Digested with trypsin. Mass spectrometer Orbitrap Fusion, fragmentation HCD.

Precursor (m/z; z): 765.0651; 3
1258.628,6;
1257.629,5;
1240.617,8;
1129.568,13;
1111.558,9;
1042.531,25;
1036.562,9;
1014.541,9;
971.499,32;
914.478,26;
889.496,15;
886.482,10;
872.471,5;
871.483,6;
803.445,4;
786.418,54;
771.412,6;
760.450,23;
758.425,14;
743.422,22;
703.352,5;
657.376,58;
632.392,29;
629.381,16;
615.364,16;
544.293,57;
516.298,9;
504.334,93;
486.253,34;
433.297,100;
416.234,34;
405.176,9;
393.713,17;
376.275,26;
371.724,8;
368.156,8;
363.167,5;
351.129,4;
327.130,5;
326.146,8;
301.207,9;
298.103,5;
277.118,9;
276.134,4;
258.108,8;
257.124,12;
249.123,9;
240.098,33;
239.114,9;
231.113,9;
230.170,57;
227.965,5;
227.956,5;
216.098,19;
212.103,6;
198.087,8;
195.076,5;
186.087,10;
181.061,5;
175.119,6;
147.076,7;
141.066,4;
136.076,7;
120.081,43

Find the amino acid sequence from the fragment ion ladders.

The precursor ion (m/z 765.0651, charge 3+) has a neutral mass of 2292.173 Da.

The y series goes from the C-terminus, and its starting value is water plus a proton (19.018):
y1 376.275: +357.257 = K(+229.16)
y2 433.297: +57.022 = G
y3 504.334: +71.037 = A
y4 632.392: +128.058 = Q
y5 760.450: +128.058 = Q
y6 889.496: +129.046 = E
y7 1036.562: +147.066 = F
Last y ion to whole peptide (MH+): 1256.62 = a gap of unknown composition

Stepping through the b ions from the N-terminus, beginning from a proton (1.007):
b1 301.207: +300.200 = A with the terminal +229.16
b2 416.234: +115.027 = D
b3 544.293: +128.059 = Q
b4 657.376: +113.083 = L/I
b5 786.418: +129.042 = E
b6 914.478: +128.060 = Q
b7 971.499: +57.021 = G
b8 1042.531: +71.032 = A
b9 1129.568: +87.037 = S
b10 1257.629: +128.061 = Q

Matched peptide: (+229.16)-ADQLEQGASQFEQQAGK(+229.16). Calculated mass: 2292.175 Da. These steps cannot tell L from I.

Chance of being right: 99%
Interpreted peaks:
F immonium: 120.08
int QG: 186.09
int SQ-H2O: 198.09
int SQ: 216.10
cleaved tag: 230.17
int EQ-H2O: 240.10
int FE-CO: 249.12
int QQ: 257.12
int EQ: 258.11
int QF: 276.13
int FE: 277.12
b1: 301.21
int SQF: 363.17
y1: 376.28
int QFE: 405.18
b2: 416.23
y2: 433.30
y3: 504.33
a3: 516.30
b3: 544.29
y4-NH3: 615.36
a4: 629.38
y4: 632.39
b4: 657.38
y5-NH3: 743.42
a5: 758.43
y5: 760.45
b5: 786.42
y6-H2O: 871.48
y6-NH3: 872.47
a6: 886.48
y6: 889.50
b6: 914.48
b7: 971.50
a8: 1014.54
y7: 1036.56
b8: 1042.53
b9-H2O: 1111.56
b9: 1129.57
b10: 1257.63
b10 isotope: 1258.63